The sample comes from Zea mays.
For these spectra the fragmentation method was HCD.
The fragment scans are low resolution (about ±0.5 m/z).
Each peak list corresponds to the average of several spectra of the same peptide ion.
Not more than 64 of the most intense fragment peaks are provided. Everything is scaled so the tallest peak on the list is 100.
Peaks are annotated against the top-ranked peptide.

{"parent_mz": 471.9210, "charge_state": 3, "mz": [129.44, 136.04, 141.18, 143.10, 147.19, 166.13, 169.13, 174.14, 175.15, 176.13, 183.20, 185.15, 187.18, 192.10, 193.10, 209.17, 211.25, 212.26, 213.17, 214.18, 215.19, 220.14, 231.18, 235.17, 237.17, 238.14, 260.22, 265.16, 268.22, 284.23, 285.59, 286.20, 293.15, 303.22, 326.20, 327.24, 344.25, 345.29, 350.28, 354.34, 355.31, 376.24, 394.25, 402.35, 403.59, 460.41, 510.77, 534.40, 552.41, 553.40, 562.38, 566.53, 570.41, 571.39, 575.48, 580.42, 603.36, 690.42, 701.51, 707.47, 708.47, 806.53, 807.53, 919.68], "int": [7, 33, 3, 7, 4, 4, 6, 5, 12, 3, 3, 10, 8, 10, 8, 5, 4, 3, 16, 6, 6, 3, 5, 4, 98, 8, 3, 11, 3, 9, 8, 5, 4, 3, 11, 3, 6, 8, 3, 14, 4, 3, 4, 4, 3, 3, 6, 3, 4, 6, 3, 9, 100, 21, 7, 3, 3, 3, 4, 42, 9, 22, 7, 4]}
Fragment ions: {"immonium Y": 136.04, "y1+": 175.15, "a2+": 237.17, "b2+": 265.16, "y2+": 303.22, "y6++ or b6++": 354.34, "b3-H2O+": 376.24, "b3+": 394.25, "y3+": 402.35, "y8++": 460.41, "y5-H2O+": 552.41, "y5-NH3+": 553.40, "y10-H2O++": 566.53, "y5+": 570.41, "y5+ 13C": 571.39, "y10++": 575.48, "y6+ or b6+": 707.47, "y7+": 806.53, "y7+ 13C": 807.53, "y8+": 919.68}
Proposed peptide: TYETIVHPAVQR (prob. 0.99)
Chemical formula: C63H100N18O19 | Monoisotopic mass: 1412.7412 Da | Matched intensity: 62% | Bond coverage: 8 of 11 | Stretches of unproven order: T1-Y2, V6-H7, P8-A9